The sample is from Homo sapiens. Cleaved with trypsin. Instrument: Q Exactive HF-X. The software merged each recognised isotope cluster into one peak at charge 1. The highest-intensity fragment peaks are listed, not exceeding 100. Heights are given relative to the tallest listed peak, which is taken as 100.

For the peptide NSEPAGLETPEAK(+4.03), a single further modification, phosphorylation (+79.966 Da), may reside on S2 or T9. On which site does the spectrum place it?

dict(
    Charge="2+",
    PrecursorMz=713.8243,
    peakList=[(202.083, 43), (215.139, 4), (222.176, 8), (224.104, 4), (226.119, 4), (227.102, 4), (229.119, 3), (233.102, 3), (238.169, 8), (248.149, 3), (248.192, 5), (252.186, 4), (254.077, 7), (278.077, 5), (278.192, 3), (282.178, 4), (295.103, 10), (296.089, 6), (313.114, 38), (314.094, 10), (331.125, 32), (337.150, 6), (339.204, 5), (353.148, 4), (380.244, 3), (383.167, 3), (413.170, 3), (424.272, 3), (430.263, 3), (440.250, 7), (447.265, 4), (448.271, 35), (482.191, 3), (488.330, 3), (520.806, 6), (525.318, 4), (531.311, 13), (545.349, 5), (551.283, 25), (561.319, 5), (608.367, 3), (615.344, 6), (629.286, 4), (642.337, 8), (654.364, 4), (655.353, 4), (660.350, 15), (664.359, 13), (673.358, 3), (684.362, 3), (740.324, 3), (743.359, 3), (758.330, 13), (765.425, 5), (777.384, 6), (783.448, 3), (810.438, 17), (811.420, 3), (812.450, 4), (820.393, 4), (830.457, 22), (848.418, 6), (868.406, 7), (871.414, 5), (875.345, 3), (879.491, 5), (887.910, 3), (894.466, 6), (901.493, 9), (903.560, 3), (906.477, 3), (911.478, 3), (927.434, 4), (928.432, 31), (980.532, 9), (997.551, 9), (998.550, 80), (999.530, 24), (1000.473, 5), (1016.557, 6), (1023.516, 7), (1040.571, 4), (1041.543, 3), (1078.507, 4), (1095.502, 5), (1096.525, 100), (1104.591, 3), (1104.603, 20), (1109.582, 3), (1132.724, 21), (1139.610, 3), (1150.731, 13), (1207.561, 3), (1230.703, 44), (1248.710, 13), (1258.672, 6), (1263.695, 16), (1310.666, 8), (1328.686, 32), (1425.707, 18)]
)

Evidence: b2 at 202.083, b3 at 331.125 and y10 at 1096.525. Fits T9. Does not fit S2. The modification lies on T9, hence NSEPAGLET(+79.97)PEAK(+4.03).

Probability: 0.99
Fragment assignments: 1096.525 [y10], 998.550 [y10-H3PO4], 202.083 [b2], 313.114 [b3-H2O], 448.271 [y4], 331.125 [b3], 928.432 [y8], 830.457 [y8-H3PO4], 660.350 [y6-H3PO4], 531.311 [y5-H3PO4], 758.330 [y6], 314.094 [b3-NH3], 901.493 [y9-H3PO4], 222.176 [y2], 871.414 [y7], 339.204 [int. PAGL], 227.102 [int. EP], 226.119 [int. PAG], 629.286 [y5], 1078.507 [y10-H2O], 740.324 [y6-H2O], 430.263 [y4-H2O], 482.191 [b5-NH3], 1207.561 [y11-H2O]